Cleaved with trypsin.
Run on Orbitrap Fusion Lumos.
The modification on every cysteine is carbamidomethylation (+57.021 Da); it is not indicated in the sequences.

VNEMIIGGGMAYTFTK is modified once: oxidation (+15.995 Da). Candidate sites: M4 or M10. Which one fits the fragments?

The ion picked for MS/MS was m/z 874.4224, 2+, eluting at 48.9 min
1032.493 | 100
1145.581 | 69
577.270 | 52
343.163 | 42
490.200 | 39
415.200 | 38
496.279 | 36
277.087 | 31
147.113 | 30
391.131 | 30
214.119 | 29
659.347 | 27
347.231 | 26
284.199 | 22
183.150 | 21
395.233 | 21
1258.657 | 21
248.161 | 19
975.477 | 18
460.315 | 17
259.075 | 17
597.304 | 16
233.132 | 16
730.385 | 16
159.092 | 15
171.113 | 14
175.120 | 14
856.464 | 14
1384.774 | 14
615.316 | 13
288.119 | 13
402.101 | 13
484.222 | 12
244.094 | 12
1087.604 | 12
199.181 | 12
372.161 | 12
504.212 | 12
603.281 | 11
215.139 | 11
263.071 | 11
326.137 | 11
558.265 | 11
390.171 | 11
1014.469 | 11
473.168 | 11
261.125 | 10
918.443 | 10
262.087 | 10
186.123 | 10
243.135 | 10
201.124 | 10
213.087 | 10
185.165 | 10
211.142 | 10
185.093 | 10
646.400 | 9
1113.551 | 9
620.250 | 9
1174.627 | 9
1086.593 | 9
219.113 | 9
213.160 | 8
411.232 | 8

The residue carrying it is M4: VNEM(+15.99)IIGGGMAYTFTK. b4 at 490.200, y10 at 1032.493 and y11 at 1145.581 will fit M4 but will not fit M10.

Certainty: confident
Labelled peaks: 1032.49 y10 | 1145.58 y11 | 343.16 b3 | 490.20 b4 | 496.28 y4 | 277.09 int(EM(+15.99)) | 147.11 y1 | 391.13 int(NEM(+15.99)) | 214.12 b2 | 659.35 y5 | 284.20 int(IIG) | 395.23 y3 | 1258.66 y12 | 248.16 y2 | 975.48 y9 | 259.08 int(EM(+15.99)-18) | 730.39 y6 | 171.11 int(IG) | 244.09 int(NE) | 372.16 int(EM(+15.99)I-18) | 504.21 int(NEM(+15.99)I) | 603.28 b5 | 326.14 b3-17 | 390.17 int(EM(+15.99)I) | 1014.47 y10-18 | 473.17 b4-17 | 918.44 y8 | 186.12 a2